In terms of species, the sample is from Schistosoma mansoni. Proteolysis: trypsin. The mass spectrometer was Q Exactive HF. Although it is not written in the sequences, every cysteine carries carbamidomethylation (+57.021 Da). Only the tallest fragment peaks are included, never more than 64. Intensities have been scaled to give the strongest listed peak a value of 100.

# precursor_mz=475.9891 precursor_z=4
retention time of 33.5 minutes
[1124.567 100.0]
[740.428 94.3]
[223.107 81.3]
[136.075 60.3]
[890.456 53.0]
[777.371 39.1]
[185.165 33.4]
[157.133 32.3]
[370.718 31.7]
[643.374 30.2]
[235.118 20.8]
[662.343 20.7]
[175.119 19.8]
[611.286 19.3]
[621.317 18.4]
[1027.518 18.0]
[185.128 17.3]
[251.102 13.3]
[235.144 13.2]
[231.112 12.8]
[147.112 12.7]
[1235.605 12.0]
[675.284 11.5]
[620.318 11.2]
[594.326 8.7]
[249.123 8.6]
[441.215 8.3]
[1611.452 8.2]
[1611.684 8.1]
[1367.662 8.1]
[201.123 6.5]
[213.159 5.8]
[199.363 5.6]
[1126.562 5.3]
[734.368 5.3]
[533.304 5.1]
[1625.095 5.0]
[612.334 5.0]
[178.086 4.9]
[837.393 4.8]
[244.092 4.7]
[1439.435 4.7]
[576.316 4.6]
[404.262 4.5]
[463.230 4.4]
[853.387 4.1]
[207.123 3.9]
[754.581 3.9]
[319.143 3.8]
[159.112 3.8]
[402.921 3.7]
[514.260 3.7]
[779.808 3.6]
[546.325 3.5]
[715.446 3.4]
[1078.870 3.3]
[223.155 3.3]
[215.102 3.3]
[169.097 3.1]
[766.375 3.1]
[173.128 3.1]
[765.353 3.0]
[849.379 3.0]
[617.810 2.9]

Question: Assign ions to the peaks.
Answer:
- 136.08: Y immonium
- 157.13: a2
- 175.12: y1
- 185.13: b2
- 207.12: PH-28 internal
- 215.10: VD internal
- 223.11: SY-28 internal
- 235.12: PH internal
- 244.09: DQ internal
- 251.10: SY internal
- 404.26: y3
- 463.23: PHID internal
- 514.26: y8^2
- 533.30: y4
- 617.81: y10-18^2
- 662.34: y5
- 777.37: b7
- 890.46: y7
- 1027.52: y8
- 1124.57: b10
- 1235.61: y10-17
- 1367.66: y11

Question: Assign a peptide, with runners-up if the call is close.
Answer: LASYVDQPHIDEETKR
Match probability: 99%

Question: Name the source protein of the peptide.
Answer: Immunoglobulin-binding protein 1 (A0A5K4F7N6), residues 159 to 174.

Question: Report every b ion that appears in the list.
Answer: b2, b7 and b10.

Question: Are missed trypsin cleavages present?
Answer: The missed-cleavage count is 1, with no cut after K15.